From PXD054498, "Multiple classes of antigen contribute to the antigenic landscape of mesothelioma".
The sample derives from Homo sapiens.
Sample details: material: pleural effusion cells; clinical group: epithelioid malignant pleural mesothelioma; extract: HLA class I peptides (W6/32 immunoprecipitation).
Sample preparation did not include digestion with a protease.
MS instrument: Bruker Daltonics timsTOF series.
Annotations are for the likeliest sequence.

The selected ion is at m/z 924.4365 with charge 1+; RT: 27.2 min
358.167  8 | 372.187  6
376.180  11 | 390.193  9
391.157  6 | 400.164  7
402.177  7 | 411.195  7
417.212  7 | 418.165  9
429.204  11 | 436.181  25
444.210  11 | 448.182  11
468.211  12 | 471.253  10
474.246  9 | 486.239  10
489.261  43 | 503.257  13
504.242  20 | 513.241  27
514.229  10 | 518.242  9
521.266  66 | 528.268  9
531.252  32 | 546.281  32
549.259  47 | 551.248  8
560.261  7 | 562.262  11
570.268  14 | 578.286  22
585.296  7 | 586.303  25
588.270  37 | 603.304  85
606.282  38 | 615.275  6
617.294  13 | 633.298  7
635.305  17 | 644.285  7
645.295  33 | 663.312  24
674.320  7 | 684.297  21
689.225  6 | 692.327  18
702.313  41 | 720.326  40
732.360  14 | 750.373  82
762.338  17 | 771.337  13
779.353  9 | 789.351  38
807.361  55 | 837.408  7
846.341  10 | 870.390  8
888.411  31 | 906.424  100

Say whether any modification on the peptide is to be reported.
The answer is no.

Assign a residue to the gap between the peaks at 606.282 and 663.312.
Here the gap is 57.030, a match for glycine (G) with its residue mass of 57.021.

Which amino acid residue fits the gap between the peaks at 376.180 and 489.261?
Gap 113.081: leucine or isoleucine (L/I), residue mass 113.084.

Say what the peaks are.
376.180 → y5
489.261 → y6
546.281 → y7
603.304 → y8
750.373 → y9
837.408 → y10
436.181 → b5
549.259 → b6
606.282 → b7
663.312 → b8
720.326 → b9
807.361 → b10
358.167 → y5-H2O
471.253 → y6-H2O
528.268 → y7-H2O
585.296 → y8-H2O
732.360 → y9-H2O
418.165 → b5-H2O
531.252 → b6-H2O
588.270 → b7-H2O
645.295 → b8-H2O
702.313 → b9-H2O
789.351 → b10-H2O
521.266 → a6
578.286 → a7
635.305 → a8
692.327 → a9
779.353 → a10
906.424 → precursor-H2O

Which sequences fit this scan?
SSFGGLGGGSV (confidence 99%)

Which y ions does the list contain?
y5, y6, y7, y8, y9 and y10.